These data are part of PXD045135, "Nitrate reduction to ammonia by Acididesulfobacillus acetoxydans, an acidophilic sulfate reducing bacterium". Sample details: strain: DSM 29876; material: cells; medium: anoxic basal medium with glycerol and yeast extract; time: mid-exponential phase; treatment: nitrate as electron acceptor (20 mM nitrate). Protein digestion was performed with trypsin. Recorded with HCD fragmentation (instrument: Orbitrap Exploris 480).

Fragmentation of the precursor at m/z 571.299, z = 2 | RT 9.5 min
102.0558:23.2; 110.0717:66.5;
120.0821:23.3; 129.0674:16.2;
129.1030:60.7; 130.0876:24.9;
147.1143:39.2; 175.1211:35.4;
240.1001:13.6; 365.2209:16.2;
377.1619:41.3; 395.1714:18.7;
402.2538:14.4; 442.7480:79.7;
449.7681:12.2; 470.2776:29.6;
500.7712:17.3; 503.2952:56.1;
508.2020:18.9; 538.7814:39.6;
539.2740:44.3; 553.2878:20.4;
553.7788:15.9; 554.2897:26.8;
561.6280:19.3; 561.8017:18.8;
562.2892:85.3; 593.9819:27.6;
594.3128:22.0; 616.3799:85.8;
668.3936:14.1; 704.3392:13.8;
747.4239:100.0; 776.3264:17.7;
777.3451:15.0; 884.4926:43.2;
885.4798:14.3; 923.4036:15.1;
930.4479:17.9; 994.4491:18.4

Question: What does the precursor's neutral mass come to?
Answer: Taking the proton mass 1.00728 off the m/z and then multiplying by 2 gives 1140.583 Da.

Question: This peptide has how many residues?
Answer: It has 9 residues.

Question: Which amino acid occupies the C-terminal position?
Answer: R (arginine).

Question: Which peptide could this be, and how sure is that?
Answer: EQHMLTVQR (very high)

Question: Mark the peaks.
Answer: 102.0558 = a1, 110.0717 = immonium H, 175.1211 = y1, 240.1001 = b2-H2O, 377.1619 = b3-H2O, 395.1714 = b3, 402.2538 = y3, 442.7480 = y7^2, 503.2952 = y4, 508.2020 = b4-H2O, 562.2892 = parent-H2O^2, 616.3799 = y5, 747.4239 = y6, 884.4926 = y7

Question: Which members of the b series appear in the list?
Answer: b3.

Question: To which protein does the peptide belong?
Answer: Glycerol-3-phosphate responsive antiterminator (DEACI_1300, A0A8S0XVW6), residues 102 to 110.

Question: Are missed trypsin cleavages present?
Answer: The peptide contains none.

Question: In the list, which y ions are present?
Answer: y1, y3, y4, y5, y6 and y7.